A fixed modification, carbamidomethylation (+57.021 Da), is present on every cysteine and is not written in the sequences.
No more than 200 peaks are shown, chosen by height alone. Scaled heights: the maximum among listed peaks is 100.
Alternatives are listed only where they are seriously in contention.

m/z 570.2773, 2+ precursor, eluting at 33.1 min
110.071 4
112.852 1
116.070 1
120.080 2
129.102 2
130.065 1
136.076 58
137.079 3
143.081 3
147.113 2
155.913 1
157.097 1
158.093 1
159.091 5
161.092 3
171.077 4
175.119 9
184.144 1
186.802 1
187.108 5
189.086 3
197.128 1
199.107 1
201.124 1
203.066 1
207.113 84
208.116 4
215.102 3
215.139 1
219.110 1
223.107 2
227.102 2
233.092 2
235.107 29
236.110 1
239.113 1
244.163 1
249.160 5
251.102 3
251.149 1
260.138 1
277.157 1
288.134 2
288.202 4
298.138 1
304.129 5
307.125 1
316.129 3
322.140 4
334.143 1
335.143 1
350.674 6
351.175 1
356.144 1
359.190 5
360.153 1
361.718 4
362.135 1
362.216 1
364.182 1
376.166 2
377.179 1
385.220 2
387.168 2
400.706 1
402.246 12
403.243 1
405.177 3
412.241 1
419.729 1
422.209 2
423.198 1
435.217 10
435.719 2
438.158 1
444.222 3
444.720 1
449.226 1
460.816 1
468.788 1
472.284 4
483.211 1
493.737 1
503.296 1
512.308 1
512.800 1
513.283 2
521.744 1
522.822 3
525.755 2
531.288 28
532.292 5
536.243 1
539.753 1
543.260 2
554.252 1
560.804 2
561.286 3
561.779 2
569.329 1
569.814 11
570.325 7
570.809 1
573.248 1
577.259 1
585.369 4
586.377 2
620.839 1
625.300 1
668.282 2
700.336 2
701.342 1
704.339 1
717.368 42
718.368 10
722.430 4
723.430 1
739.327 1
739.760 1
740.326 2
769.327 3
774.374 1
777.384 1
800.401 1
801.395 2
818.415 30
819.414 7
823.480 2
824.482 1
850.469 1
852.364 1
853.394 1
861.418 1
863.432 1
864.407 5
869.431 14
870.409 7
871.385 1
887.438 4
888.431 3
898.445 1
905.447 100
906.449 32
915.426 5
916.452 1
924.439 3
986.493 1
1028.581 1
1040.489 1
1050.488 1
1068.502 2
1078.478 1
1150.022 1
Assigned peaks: 175.119 [y1+ +R], 288.202 [y2+ +I], 402.246 [y3+ +N], 531.288 [y4+ +E], 717.368 [y5+ +W], 359.190 [y5++], 818.415 [y6+ +T], 905.447 [y7+ +S], 1068.502 [y8+ +Y], 235.107 [b2+ +AY], 322.140 [b3+ +S], 158.093 [y1-NH3+], 385.220 [y3-NH3+], 513.283 [y4-H2O+], 700.336 [y5-NH3+], 350.674 [y5-NH3++], 800.401 [y6-H2O+], 801.395 [y6-NH3+], 400.706 [y6-H2O++], 887.438 [y7-H2O+], 444.222 [y7-H2O++], 525.755 [y8-H2O++], 304.129 [b3-H2O+], 405.177 [b4-H2O+], 207.113 [a2+], 161.092 [int ST-CO], 171.077 [int ST-H2O], 189.086 [int ST], 223.107 [int YS-CO], 233.092 [int YS-H2O], 251.102 [int YS], 260.138 [int TW-CO], 288.134 [int TW], 316.129 [int WE], 543.260 [int WENI], 136.076 [immonium Y], 159.091 [immonium W], 137.079 [immonium Y iso1], 208.116 [a2+ iso1], 236.110 [b2+ iso1], 351.175 [y5-NH3++ iso1], 444.720 [y7-H2O++ iso1], 532.292 [y4+ iso1], 701.342 [y5-NH3+ iso1], 718.368 [y5+ iso1], 819.414 [y6+ iso1], 906.449 [y7+ iso1]
Match: AYSTWENIR
Confidence: 0.99
Mods: none
Chemical formula: C51H74N14O16
Mass error: -0.6 ppm
Matched intensity: 72%
Cleavages seen: 8 of 8
Residues whose order the peaks leave open: none

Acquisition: Fragmentation mode: HCD. Sample: chemically synthesised peptides.